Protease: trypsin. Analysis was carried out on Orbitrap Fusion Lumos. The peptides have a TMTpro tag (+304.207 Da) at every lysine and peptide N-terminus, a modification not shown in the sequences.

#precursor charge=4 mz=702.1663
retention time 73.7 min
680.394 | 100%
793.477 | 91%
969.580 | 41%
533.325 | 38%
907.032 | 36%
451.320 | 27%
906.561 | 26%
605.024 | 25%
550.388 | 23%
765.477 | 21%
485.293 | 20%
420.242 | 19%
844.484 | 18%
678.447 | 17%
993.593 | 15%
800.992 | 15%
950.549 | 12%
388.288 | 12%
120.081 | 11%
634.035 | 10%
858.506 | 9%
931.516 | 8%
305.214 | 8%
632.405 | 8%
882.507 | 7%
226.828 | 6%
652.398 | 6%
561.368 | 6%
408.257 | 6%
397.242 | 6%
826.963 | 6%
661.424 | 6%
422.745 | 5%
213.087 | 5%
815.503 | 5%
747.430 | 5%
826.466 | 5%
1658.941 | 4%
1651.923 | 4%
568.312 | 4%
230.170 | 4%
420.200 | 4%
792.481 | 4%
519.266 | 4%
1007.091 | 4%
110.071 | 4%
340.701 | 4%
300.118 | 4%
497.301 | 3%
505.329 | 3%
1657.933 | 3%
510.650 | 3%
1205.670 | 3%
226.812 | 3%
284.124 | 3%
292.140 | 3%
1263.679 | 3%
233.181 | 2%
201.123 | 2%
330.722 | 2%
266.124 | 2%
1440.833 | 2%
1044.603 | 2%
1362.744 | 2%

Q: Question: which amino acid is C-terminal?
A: Lysine, symbol K.

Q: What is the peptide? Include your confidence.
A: DIFLLSPDAGAKPGHQVK
Confidence: 99%

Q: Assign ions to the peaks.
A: {"110.071": "imm. H", "120.081": "imm. F", "201.123": "int. LS", "213.087": "int. PD", "266.124": "int. HQ", "284.124": "int. PDA", "292.140": "int. PGH", "300.118": "int. SPD", "305.214": "whole tag", "408.257": "y4²⁺", "420.200": "int. PGHQ", "420.242": "b1", "451.320": "y1", "485.293": "y6²⁺", "505.329": "a2", "510.650": "y9³⁺", "519.266": "int. PGHQV", "533.325": "b2", "550.388": "y2", "561.368": "int. GAK", "605.024": "y12³⁺", "632.405": "int. AGAK", "634.035": "y13³⁺", "652.398": "a3", "661.424": "y3-NH3", "678.447": "y3", "680.394": "b3", "765.477": "y9²⁺", "792.481": "y10-NH3²⁺", "793.477": "b4", "800.992": "y10²⁺", "815.503": "y4", "844.484": "int. PDAGAK", "858.506": "y11²⁺", "906.561": "b5", "907.032": "y12²⁺", "950.549": "y13²⁺", "969.580": "y6", "993.593": "b6", "1007.091": "y14²⁺", "1205.670": "b8"}

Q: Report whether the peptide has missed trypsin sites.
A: It has none.